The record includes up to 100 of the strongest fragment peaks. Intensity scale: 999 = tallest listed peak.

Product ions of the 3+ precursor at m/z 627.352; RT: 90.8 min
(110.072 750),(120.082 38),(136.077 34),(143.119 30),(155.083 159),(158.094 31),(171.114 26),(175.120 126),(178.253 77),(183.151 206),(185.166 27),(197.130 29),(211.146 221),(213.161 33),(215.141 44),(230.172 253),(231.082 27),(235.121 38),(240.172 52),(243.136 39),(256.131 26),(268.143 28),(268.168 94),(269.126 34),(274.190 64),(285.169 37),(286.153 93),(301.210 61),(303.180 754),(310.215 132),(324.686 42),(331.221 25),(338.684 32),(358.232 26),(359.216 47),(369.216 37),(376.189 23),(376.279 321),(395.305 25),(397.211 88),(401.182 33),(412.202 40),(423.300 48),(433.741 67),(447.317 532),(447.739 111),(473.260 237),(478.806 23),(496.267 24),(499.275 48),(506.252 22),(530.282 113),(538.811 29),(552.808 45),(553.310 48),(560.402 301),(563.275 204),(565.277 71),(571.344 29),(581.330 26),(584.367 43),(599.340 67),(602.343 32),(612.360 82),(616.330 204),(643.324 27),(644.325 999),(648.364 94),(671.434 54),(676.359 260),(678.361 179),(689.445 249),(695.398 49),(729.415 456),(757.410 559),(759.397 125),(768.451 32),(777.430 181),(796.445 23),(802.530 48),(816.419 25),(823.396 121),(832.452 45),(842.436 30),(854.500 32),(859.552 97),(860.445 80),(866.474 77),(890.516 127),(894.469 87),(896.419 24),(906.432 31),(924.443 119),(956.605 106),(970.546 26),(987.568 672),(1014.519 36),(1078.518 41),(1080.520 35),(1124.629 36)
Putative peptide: [TMT6plex]-EM[Oxidation]GLM[Oxidation]TPGLELAK[TMT6plex] [99%]
Modifications: a TMT 6/10/11-plex tag on the N-terminus, oxidation on M2, oxidation on M5 and a TMT 6/10/11-plex tag on K13; Molecular formula: C76[13C]8H144N16[15N]2O25S2; Theoretical neutral mass: 1879.0201 Da; Backbone bonds with an ion: 12 of 12; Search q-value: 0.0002; Protein match: 6-phosphogluconate dehydrogenase NAD-binding (Dhaf_1318, B8G256); Location: 254-266; Order not shown by the fragments: none
Fragment assignments:
| m/z | ion |
|---|---|
| 376.28 | y_1 +K[TMT6plex] |
| 447.32 | y_2 +A |
| 560.40 | y_3 +L |
| 689.45 | y_4 +E |
| 802.53 | y_5 +L |
| 859.55 | y_6 +G |
| 956.61 | y_7 +P |
| 478.81 | y_7²⁺ |
| 359.22 | b_1 +[TMT6plex]-E |
| 506.25 | b_2 +M[Oxidation] |
| 563.28 | b_3 +G |
| 676.36 | b_4 +L |
| 823.40 | b_5 +M[Oxidation] |
| 924.44 | b_6 +T |
| 1078.52 | b_8 +PG |
| 671.43 | y_4-H2O |
| 499.28 | b_3-CH4SO |
| 612.36 | b_4-CH4SO |
| 759.40 | b_5-CH4SO |
| 860.45 | b_6-CH4SO |
| 906.43 | b_6-H2O |
| 1014.52 | b_8-CH4SO |
| 331.22 | a_1 |
| 648.36 | a_4 |
| 256.13 | int. TPG |
| 268.17 | int. PGL |
| 369.22 | int. TPGL |
| 397.21 | int. PGLE |
| 581.33 | int. PGLELA |
| 230.17 | whole tag |

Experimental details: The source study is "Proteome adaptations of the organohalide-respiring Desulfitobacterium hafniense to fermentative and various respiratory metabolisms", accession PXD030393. Organism(s): Desulfitobacterium hafniense DCB-2. Digestion was done with trypsin. Fragmentation by HCD; spectra measured on Orbitrap Fusion Lumos.